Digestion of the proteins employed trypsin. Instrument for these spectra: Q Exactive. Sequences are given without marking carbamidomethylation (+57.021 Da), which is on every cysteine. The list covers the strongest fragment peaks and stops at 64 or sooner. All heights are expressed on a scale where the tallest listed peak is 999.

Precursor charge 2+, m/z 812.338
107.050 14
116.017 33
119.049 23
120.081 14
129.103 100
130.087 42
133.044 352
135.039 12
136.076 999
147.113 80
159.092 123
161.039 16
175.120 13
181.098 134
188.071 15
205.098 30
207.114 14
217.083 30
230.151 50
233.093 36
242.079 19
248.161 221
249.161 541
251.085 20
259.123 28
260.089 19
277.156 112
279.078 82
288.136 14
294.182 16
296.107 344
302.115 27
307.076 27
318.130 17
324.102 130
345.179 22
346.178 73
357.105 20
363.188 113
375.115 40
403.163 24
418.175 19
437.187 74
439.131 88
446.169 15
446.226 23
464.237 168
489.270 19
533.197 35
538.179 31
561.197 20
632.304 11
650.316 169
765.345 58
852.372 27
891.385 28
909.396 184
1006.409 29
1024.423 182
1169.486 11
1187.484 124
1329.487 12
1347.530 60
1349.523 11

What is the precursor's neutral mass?
1622.661 Da [(m/z − 1.00728) × 2].

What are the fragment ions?
129.10 -> y1-H2O, 130.09 -> y1-NH3, 133.04 -> imm(C(cam)), 136.08 -> imm(Y), 147.11 -> y1, 159.09 -> imm(W), 217.08 -> internal-TD, 230.15 -> y2-H2O, 242.08 -> internal-DGS-H2O, 248.16 -> y2, 249.16 -> a2, 260.09 -> internal-DGS, 277.16 -> b2, 288.14 -> internal-WT, 296.11 -> internal-YC-CO, 302.12 -> internal-DW, 318.13 -> internal-TDT, 324.10 -> internal-YC, 345.18 -> y3-H2O, 363.19 -> y3, 375.12 -> internal-DGSD, 403.16 -> internal-DWT, 418.18 -> y7-NH3 2+, 437.19 -> b3, 439.13 -> internal-CYD, 446.17 -> internal-GSDW, 446.23 -> y4-H2O, 464.24 -> y4, 632.30 -> y5-H2O, 650.32 -> y5, 765.35 -> y6, 852.37 -> y7, 891.39 -> y8-H2O, 909.40 -> y8, 1006.41 -> y9-H2O, 1024.42 -> y9, 1169.49 -> y10-H2O, 1187.48 -> y10, 1347.53 -> y11

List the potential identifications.
LYCYDGSDWTDTK
Confidence: 0.99
Also possible: n/a

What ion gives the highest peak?
m/z 136.076 represents imm(Y), namely the immonium ion of tyrosine.

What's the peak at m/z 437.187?
m/z 437.187 is b3: the first 3 residues (LYC), charge 1+.